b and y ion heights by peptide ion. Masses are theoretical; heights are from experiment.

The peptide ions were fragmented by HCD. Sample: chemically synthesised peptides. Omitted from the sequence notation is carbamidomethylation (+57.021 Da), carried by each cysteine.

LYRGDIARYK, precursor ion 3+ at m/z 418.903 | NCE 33
[
147.113 : 9.0 = y1+
310.176 : 5.0 = y2+
325.703 : 6.0 = y5++
395.216 : 1.0 = b7++
433.256 : 3.0 = b3+
466.277 : 8.0 = y3+
473.267 : 8.0 = b8++
489.778 : 12.0 = y8++
490.277 : 8.0 = b4+
537.314 : 52.0 = y4+
571.309 : 100.0 = y9++
605.304 : 43.0 = b5+
650.398 : 9.0 = y5+
718.388 : 2.0 = b6+
765.425 : 2.0 = y6+
789.425 : 1.0 = b7+
822.447 : 9.0 = y7+
]

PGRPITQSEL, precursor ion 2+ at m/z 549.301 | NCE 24
[
132.102 : 7.0 = y1+
261.145 : 4.0 = y2+
311.183 : 8.0 = b3+
348.177 : 10.0 = y3+
375.716 : 7.0 = b7++
419.233 : 16.0 = b8++
476.235 : 3.0 = y4+
483.754 : 100.0 = b9++
521.319 : 11.0 = b5+
577.283 : 4.0 = y5+
622.367 : 7.0 = b6+
750.426 : 26.0 = b7+
787.420 : 4.0 = y7+
837.458 : 17.0 = b8+
966.500 : 16.0 = b9+
1000.542 : 2.0 = y9+
]

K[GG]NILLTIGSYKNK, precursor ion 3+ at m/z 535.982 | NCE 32
[
147.113 : 4.0 = y1+
261.156 : 12.0 = y2+
276.661 : 1.0 = y4++
320.177 : 5.0 = y5++
348.687 : 13.0 = y6++
357.188 : 6.0 = b2+
389.251 : 9.0 = y3+
399.248 : 4.0 = b6++
405.229 : 11.0 = y7++
455.753 : 7.0 = y8++
470.272 : 25.0 = b3+
512.295 : 4.0 = y9++
552.314 : 9.0 = y4+
568.837 : 5.0 = y10++
583.356 : 26.0 = b4+
625.379 : 6.0 = y11++
673.396 : 1.0 = b11++
682.401 : 5.0 = y12++
696.367 : 100.0 = y6+
797.488 : 32.0 = b6+
809.452 : 32.0 = y7+
910.499 : 28.0 = y8+
1023.583 : 12.0 = y9+
1136.667 : 4.0 = y10+
]

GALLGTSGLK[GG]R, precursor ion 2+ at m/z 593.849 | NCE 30
[
129.066 : 2.0 = b2+
175.119 : 5.0 = y1+
242.150 : 53.0 = b3+
355.234 : 5.0 = b4+
388.225 : 2.0 = y6++
412.255 : 2.0 = b5+
416.735 : 3.0 = y7++
417.257 : 3.0 = y2+
473.277 : 11.0 = y8++
529.819 : 3.0 = y9++
530.341 : 3.0 = y3+
587.362 : 12.0 = y4+
674.394 : 20.0 = y5+
775.442 : 21.0 = y6+
832.464 : 100.0 = y7+
945.548 : 23.0 = y8+
]

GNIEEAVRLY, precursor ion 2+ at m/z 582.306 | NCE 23
[
172.072 : 35.0 = b2+
182.081 : 27.0 = y1+
285.156 : 31.0 = b3+
295.165 : 27.0 = y2+
414.198 : 20.0 = b4+
435.227 : 30.0 = b8++
440.232 : 2.0 = y7++
451.266 : 49.0 = y3+
491.769 : 11.0 = b9++
496.774 : 27.0 = y8++
543.241 : 9.0 = b5+
550.335 : 30.0 = y4+
553.796 : 2.0 = y9++
614.278 : 12.0 = b6+
621.372 : 42.0 = y5+
713.346 : 14.0 = b7+
750.414 : 80.0 = y6+
869.448 : 36.0 = b8+
879.457 : 100.0 = y7+
982.532 : 21.0 = b9+
992.541 : 15.0 = y8+
]

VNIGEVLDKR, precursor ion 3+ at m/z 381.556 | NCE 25
[
175.119 : 6.0 = y1+
214.119 : 40.0 = b2+
266.166 : 3.0 = y4++
303.214 : 42.0 = y2+
315.700 : 16.0 = y5++
327.203 : 2.0 = b3+
380.222 : 8.0 = y6++
408.732 : 100.0 = y7++
418.241 : 15.0 = y3+
465.274 : 94.0 = y8++
513.267 : 2.0 = b5+
522.296 : 75.0 = y9++
531.325 : 29.0 = y4+
630.393 : 21.0 = y5+
759.436 : 9.0 = y6+
816.457 : 56.0 = y7+
]

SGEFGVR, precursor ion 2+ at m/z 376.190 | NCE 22
[
145.061 : 36.0 = b2+
175.119 : 11.0 = y1+
239.642 : 2.0 = y4++
274.103 : 34.0 = b3+
274.187 : 4.0 = y2+
304.164 : 3.0 = y5++
331.209 : 53.0 = y3+
332.674 : 2.0 = y6++
421.172 : 3.0 = b4+
478.277 : 100.0 = y4+
607.320 : 41.0 = y5+
664.341 : 28.0 = y6+
]